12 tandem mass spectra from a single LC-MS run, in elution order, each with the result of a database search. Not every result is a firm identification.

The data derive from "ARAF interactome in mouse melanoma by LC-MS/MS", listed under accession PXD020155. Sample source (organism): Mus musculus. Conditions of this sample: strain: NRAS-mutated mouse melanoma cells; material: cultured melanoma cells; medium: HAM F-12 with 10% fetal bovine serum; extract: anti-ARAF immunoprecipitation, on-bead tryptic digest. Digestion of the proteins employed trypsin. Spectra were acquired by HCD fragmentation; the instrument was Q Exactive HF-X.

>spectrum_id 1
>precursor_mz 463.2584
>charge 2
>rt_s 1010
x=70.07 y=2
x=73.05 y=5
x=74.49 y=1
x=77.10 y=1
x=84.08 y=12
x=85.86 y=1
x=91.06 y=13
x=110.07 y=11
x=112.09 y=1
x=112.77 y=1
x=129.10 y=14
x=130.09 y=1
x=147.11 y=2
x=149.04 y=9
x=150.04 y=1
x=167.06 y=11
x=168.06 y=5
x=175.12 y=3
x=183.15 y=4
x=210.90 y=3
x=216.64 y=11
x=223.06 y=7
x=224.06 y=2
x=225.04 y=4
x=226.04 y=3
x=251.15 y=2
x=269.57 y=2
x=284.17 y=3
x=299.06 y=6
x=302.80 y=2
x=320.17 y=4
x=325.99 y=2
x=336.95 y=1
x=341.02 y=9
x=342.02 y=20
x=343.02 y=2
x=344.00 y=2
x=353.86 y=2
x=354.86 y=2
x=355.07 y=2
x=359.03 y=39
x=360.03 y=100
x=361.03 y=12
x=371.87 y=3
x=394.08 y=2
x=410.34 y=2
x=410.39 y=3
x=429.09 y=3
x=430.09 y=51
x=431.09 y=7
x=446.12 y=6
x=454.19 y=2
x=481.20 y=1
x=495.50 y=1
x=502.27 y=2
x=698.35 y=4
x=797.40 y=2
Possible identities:
- KVADDLHK: 0.50
Peak annotations: y1 (147.11); y2 (284.17); y6 (698.35); y7 (797.40); y1-H2O (129.10); y1-NH3 (130.09); imm. K-NH3 (84.08); imm. H (110.07)

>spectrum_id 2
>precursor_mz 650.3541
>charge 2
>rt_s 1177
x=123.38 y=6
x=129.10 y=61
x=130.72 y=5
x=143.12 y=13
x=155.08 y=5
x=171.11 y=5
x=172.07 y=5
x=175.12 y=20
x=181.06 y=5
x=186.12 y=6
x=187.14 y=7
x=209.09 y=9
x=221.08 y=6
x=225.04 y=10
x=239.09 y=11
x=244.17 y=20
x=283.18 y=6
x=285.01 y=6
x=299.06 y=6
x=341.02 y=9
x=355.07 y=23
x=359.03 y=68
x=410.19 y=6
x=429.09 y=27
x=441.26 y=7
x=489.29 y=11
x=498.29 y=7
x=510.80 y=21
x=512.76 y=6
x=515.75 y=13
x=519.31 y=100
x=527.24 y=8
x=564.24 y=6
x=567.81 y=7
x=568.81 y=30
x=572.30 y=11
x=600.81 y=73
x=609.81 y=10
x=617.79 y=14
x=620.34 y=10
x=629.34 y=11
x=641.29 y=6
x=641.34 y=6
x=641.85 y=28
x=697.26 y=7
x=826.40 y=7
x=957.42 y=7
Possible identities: unassigned

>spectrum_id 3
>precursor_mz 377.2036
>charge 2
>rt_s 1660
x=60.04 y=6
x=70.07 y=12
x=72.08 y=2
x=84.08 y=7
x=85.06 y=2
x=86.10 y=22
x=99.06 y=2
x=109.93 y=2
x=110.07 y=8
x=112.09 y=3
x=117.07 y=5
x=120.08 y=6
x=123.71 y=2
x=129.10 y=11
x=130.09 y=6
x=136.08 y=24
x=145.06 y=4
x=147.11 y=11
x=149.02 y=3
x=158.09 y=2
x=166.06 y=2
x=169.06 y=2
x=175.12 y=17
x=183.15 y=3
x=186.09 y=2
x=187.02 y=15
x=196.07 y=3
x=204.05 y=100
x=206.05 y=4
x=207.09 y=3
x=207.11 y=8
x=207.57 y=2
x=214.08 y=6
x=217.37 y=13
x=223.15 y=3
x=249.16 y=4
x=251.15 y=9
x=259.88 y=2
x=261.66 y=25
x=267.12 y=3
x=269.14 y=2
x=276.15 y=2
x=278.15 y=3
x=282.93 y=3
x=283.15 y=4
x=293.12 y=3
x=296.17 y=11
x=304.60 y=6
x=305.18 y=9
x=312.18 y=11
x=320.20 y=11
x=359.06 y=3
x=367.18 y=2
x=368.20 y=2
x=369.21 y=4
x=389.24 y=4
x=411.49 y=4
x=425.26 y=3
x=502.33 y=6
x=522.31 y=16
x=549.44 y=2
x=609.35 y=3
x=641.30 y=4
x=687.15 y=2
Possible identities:
- SGSPLHR: 0.20
- SGPSLHR: 0.05
These differ by one swap of neighbours.
Peak annotations, assuming the first: y1 (175.12); y2 (312.18); y3 (425.26); y4 (522.31); y4++ (261.66); y5 (609.35); y5++ (305.18); b2 (145.06); y1-NH3 (158.09); y5-H2O++ (296.17); b3-H2O (214.08); a1 (60.04); a2 (117.07); precursor-H2O++ (368.20); imm. P (70.07); imm. L/I (86.10); imm. H (110.07); imm. R-NH3 (112.09)

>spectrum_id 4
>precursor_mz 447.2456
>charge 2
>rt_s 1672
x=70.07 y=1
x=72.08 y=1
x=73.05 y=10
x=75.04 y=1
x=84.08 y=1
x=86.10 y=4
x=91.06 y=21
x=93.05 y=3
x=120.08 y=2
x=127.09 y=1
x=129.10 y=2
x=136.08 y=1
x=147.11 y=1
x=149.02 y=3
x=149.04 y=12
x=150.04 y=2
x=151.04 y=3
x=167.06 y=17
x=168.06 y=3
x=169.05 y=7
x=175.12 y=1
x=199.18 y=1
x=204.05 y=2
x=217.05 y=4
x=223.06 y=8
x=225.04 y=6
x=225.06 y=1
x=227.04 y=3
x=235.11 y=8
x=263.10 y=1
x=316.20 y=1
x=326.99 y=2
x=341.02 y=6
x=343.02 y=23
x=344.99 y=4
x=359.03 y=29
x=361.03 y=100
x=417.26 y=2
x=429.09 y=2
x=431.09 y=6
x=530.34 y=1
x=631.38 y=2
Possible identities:
- DFTLNRK: 0.55
Peak annotations: y1 (147.11); y3 (417.26); y4 (530.34); y5 (631.38); y5++ (316.20); b2 (263.10); y1-H2O (129.10); a2 (235.11); imm. K-NH3 (84.08); imm. L/I (86.10); imm. F (120.08)

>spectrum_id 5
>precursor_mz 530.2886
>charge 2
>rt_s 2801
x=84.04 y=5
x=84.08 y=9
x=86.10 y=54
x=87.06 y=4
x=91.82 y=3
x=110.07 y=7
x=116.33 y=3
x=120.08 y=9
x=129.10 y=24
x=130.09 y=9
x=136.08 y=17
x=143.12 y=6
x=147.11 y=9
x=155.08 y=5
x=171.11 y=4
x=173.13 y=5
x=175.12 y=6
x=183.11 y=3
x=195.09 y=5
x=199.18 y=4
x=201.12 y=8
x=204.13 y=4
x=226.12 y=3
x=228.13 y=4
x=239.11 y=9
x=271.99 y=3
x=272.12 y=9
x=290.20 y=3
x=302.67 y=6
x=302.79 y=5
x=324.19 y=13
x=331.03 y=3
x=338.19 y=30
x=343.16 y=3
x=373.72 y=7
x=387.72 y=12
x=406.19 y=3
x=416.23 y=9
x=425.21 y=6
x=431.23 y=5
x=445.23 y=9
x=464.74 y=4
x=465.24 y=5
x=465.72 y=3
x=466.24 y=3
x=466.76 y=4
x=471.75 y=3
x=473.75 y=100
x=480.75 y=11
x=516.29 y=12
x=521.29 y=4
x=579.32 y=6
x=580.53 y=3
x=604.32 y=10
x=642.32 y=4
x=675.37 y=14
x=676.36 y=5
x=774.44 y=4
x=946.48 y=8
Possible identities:
- KHSQQLYR: 0.50
Peak annotations: y1 (175.12); y2 (338.19); y4 (579.32); y7++ (466.24); precursor-H2O++ (521.29); imm. Q-NH3 (84.04); imm. K-NH3 (84.08); imm. L/I (86.10); imm. H (110.07); imm. Y (136.08)

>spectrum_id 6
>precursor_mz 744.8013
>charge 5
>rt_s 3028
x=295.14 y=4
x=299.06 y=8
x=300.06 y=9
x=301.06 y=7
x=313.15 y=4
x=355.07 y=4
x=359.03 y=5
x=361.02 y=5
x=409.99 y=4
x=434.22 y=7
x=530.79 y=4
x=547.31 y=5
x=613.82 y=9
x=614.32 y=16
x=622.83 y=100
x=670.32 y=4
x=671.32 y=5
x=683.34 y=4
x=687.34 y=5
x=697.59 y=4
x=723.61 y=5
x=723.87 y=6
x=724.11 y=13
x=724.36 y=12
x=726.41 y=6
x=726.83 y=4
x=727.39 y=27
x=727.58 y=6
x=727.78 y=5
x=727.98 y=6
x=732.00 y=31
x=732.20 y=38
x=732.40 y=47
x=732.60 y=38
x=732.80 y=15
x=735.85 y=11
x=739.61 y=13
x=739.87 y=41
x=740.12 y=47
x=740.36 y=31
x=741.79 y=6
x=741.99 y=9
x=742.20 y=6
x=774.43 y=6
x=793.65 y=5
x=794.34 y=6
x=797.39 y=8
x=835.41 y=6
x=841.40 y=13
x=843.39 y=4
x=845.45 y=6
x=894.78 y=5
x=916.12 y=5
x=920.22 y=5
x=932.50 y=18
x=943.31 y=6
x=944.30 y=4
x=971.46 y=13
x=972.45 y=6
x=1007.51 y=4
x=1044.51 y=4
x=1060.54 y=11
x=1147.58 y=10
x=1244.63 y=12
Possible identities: none found

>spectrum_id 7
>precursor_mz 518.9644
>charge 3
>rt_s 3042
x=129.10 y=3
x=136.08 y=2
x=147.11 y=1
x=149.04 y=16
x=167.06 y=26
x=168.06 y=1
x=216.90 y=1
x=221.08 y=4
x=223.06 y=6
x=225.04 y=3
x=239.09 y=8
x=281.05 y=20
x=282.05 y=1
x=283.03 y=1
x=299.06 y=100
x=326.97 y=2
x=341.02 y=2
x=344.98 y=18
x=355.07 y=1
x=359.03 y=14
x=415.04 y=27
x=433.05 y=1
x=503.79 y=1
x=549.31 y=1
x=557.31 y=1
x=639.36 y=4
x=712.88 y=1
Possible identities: unknown

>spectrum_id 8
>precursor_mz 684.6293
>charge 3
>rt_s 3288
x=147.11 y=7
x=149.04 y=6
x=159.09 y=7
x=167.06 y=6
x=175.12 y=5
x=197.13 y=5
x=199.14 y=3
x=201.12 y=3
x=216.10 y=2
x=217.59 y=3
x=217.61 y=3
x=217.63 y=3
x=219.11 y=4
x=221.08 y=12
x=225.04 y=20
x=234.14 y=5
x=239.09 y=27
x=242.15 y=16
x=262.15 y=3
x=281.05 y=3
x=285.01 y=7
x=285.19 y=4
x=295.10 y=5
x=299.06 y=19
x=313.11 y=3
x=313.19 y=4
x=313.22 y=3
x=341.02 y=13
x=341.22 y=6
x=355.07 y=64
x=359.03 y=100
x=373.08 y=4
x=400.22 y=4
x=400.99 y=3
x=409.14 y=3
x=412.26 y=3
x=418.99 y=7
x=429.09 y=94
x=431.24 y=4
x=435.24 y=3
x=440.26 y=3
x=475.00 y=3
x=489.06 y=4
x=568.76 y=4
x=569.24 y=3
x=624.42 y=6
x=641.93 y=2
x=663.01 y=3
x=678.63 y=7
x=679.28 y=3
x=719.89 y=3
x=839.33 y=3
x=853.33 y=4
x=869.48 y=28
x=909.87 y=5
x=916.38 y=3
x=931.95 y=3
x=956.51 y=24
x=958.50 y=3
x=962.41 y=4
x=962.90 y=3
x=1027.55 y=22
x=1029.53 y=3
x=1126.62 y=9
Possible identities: no confident match
Some peaks fit a peptide that may have been co-isolated: AAVVASPLLDQQR [z=2] - y1 (175.12); b3 (242.15); b4 (341.22); y3 (431.24); y7 (869.48); y8 (956.51); y9 (1027.55); y10 (1126.62)

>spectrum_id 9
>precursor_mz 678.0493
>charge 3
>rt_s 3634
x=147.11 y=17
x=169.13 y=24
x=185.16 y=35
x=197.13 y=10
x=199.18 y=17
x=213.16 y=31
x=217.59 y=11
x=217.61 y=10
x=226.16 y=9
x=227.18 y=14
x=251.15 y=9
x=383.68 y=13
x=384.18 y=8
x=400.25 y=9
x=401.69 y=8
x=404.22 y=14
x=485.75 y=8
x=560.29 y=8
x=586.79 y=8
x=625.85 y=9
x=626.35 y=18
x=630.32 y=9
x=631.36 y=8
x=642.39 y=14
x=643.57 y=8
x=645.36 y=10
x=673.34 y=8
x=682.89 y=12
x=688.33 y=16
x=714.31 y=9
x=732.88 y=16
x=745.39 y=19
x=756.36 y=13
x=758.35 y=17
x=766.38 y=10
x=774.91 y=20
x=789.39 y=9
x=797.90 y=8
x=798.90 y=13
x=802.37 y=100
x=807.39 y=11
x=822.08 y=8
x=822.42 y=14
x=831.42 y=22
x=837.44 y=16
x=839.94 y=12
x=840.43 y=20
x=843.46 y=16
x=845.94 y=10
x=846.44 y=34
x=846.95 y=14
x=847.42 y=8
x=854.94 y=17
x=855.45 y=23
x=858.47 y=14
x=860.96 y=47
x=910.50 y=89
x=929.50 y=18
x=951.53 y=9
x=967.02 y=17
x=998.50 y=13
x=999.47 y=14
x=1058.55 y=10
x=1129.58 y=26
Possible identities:
- VLVGDFVRGSTSFVRPPAK: 0.85
Formula: C93H150N26O25
Order not shown by the fragments: G4-A18
Peak annotations: y1 (147.11); y16++ (860.96); y17++ (910.50); y18++ (967.02); b2 (213.16); y11-NH3 (1129.58); a2 (185.16)

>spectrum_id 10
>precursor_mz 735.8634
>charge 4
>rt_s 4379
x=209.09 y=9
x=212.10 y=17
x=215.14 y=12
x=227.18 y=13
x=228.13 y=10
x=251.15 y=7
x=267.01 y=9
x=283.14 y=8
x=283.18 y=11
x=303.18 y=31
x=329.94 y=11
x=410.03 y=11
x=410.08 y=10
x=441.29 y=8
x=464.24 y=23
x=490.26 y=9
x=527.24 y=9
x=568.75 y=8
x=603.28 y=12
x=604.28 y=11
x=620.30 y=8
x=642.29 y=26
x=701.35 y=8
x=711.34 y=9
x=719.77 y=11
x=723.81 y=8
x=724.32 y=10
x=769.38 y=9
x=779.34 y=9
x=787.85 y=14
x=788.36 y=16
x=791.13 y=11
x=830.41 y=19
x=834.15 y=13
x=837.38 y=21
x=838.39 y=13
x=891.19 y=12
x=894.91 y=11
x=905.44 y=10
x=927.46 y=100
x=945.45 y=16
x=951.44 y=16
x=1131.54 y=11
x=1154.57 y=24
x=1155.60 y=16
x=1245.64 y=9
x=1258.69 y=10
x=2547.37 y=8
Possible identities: none found

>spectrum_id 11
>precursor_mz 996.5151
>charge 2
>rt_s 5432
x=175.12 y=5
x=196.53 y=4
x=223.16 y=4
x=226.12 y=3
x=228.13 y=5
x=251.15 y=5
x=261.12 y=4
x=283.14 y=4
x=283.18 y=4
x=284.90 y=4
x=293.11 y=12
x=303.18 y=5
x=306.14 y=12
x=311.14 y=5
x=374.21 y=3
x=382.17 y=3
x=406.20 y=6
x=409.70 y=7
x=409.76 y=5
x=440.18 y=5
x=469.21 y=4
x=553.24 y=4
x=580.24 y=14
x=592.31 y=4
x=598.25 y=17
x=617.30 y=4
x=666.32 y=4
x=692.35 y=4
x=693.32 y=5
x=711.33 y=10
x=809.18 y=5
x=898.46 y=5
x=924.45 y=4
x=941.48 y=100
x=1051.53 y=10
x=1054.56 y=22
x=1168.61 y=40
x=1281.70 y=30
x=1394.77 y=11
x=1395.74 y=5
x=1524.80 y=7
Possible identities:
- GNPEAEIKIFGNKAM[+15.9949]QTK: 0.55
Peak annotations: y11 (1281.70); y12 (1394.77); b5 (469.21); b6 (598.25); b7 (711.33); b6-H2O (580.24); b7-H2O (693.32)

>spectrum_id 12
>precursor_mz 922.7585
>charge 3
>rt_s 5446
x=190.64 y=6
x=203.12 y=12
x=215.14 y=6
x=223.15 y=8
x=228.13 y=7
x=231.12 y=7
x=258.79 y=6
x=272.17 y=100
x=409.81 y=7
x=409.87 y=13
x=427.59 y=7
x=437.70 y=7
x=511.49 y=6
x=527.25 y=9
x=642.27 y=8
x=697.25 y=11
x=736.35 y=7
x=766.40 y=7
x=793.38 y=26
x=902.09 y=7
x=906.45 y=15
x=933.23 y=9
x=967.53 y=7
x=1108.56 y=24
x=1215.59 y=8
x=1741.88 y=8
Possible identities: unassigned